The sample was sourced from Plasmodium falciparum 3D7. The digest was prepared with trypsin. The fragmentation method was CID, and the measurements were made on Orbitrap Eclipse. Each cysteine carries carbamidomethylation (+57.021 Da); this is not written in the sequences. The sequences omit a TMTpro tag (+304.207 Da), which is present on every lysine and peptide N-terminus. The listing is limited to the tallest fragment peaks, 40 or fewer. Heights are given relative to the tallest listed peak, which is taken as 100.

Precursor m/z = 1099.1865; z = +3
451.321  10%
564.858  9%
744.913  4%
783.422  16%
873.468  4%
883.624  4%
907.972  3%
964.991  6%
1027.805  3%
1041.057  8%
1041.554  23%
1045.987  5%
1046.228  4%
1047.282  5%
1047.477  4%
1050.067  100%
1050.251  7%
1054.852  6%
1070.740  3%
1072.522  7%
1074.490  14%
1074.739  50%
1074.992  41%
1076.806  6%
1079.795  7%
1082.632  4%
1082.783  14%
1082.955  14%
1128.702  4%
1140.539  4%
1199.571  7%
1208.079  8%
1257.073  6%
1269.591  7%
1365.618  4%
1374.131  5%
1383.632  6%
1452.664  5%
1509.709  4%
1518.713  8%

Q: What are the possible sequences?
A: SYLDNNEENS(+79.97)EQMNDNMKK (confidence 99%)

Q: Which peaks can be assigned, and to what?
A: 783.422 (b(4)); 451.321 (y(1)); 564.858 (y(4)(2+)); 1208.079 (y(15)-H3PO4(2+)); 1269.591 (b(8)); 1257.073 (y(15)(2+)); 964.991 (y(11)-H3PO4(2+)); 1383.632 (b(9)); 1452.664 (y(18)(2+)); 1374.131 (b(18)-H3PO4(2+)); 1140.539 (b(7)); 883.624 (y(2)); 1128.702 (y(4)); 744.913 (y(7)(2+)); 873.468 (y(9)(2+)); 1365.618 (b(9)-H2O); 907.972 (y(10)-H3PO4(2+))